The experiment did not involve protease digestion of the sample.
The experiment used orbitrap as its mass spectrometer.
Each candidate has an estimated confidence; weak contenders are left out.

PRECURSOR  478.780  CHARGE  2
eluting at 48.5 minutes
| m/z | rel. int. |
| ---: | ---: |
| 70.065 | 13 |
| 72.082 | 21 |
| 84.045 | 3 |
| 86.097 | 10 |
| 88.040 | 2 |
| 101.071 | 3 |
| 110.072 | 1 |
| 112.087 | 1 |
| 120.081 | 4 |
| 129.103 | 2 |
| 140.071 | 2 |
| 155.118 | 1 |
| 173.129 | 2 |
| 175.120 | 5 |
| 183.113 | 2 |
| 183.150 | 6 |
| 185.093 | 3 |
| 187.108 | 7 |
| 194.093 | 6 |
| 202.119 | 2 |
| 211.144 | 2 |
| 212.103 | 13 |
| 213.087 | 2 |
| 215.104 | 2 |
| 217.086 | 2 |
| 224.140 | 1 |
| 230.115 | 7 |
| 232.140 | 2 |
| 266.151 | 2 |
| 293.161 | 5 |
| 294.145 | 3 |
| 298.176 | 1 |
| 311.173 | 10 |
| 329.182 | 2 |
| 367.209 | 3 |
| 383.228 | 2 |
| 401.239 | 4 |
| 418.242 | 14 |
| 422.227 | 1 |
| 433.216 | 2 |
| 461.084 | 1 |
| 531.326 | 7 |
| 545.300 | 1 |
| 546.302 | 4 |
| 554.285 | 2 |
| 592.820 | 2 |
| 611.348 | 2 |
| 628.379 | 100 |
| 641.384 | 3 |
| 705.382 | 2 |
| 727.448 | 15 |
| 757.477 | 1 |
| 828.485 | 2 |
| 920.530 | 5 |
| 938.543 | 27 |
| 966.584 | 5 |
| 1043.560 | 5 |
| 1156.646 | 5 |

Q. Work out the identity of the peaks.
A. y6 = 628.379 | immonium V = 72.082 | y7 = 727.448 | y4 = 418.242 | b2-H2O = 212.103 | immonium P = 70.065 | b3-H2O = 311.173 | immonium L/I = 86.097 | b2 = 230.115 | SV internal = 187.108 | y5 = 531.326 | PL-CO internal = 183.150 | y1 = 175.120 | a1 = 101.071 | immonium Q-NH3 = 84.045 | a2 = 202.119 | b3 = 329.182 | y6-NH3 = 611.348 | PL internal = 211.144 | y2 = 232.140 | b2-NH3 = 213.087 | immonium R-NH3 = 112.087 | TVP internal = 298.176

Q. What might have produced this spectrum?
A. QTVPLSVGR
Conf.: 99%

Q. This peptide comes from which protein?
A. Methenyltetrahydrofolate synthase domain-containing protein (MTHFSD, Q2M296), residues 269 to 277.

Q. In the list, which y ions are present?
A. y1, y2, y4, y5, y6 and y7.